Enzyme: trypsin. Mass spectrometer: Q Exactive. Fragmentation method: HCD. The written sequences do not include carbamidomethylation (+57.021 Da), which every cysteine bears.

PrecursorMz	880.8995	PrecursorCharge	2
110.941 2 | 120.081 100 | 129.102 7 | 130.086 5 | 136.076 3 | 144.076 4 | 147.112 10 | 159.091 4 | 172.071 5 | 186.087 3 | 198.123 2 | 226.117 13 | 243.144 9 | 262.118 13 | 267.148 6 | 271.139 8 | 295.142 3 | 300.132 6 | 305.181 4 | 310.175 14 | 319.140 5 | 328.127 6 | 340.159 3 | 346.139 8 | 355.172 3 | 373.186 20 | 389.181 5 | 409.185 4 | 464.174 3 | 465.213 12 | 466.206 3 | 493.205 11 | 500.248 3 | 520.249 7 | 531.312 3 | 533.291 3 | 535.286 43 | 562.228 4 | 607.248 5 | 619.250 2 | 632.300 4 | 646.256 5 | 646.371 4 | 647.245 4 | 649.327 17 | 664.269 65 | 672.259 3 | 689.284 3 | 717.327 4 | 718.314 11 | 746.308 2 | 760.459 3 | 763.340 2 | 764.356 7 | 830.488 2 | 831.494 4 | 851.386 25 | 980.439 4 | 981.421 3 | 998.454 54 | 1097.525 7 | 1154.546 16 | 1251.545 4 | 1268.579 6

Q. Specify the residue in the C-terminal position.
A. It is lysine (K).

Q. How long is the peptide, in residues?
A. 15 residues long.

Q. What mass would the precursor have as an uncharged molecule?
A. 1759.784 Da = 2 × (m/z − 1.00728).

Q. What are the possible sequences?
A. (pyro)-QSFFNGVFSDNPQYK [99%]

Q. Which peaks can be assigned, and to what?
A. 147.112 -> y1, 310.175 -> y2, 535.286 -> y4, 649.327 -> y5, 764.356 -> y6, 851.386 -> y7, 998.454 -> y8, 1097.525 -> y9, 1154.546 -> y10, 1268.579 -> y11, 346.139 -> b3, 493.205 -> b4, 607.248 -> b5, 664.269 -> b6, 763.340 -> b7, 129.102 -> y1-H2O, 130.086 -> y1-NH3, 632.300 -> y5-NH3, 980.439 -> y8-H2O, 981.421 -> y8-NH3, 328.127 -> b3-H2O, 646.256 -> b6-H2O, 647.245 -> b6-NH3, 746.308 -> b7-NH3, 465.213 -> a4, 144.076 -> int(NG-CO), 172.071 -> int(NG), 198.123 -> int(PQ-CO), 226.117 -> int(PQ), 262.118 -> int(FN), 267.148 -> int(FF-CO), 271.139 -> int(NGV), 295.142 -> int(FF), 319.140 -> int(FNG), 340.159 -> int(NPQ), 389.181 -> int(PQY), 409.185 -> int(FFN), 464.174 -> int(FSDN), 466.206 -> int(FFNG), 120.081 -> imm. F, 136.076 -> imm. Y

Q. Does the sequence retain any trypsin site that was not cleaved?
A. Missed cleavages: none.

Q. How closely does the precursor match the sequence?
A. m/z calculated: 880.8994. Resulting error: +0.1 ppm.